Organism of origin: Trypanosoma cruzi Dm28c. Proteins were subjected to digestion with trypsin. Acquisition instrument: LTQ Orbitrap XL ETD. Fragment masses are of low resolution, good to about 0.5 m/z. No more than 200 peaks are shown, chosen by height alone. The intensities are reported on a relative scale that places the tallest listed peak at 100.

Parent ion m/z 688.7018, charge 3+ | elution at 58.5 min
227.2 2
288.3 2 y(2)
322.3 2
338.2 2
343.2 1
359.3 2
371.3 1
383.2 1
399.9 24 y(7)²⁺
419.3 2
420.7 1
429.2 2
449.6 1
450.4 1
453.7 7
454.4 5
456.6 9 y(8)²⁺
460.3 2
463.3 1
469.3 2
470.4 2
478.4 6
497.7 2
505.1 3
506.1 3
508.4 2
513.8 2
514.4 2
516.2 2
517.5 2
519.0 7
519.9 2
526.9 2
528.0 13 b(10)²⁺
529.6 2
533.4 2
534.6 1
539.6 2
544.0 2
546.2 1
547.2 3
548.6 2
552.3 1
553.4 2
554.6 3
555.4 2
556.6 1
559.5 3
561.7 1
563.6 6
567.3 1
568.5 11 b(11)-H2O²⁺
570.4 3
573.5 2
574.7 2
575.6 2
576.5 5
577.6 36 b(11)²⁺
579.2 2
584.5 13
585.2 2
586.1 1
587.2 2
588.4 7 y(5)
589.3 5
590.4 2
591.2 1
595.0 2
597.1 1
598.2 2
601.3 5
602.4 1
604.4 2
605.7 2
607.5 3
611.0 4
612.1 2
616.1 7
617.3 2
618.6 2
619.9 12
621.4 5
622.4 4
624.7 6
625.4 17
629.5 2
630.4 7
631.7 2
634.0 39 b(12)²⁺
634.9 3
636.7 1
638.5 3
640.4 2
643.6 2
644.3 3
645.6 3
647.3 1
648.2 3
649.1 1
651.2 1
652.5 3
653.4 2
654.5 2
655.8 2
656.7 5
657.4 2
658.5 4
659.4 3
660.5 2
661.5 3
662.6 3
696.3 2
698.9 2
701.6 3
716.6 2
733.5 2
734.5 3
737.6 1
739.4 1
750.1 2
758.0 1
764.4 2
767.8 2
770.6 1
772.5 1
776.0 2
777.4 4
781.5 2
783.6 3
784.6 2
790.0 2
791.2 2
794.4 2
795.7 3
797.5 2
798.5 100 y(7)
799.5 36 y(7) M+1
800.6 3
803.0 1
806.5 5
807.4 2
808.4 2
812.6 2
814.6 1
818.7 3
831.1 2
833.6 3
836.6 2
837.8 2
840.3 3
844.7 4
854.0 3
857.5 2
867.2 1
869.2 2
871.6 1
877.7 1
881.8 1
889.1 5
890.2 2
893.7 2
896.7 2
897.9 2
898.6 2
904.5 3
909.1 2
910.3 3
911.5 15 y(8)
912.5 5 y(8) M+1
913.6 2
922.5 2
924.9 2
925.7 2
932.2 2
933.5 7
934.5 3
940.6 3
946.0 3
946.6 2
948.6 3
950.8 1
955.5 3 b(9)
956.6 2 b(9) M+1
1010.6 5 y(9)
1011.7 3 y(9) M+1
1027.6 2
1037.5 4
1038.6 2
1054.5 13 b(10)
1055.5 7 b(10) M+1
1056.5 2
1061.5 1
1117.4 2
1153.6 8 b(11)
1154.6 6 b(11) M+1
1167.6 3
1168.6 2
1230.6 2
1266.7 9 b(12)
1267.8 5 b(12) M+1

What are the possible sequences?
STHVMQVDGVVIPLNDALR
Confidence: secure, 99%

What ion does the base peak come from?
The ion y(7) gives the peak at m/z 798.5; it corresponds to the last 7 residues (PLNDALR), charge 1+.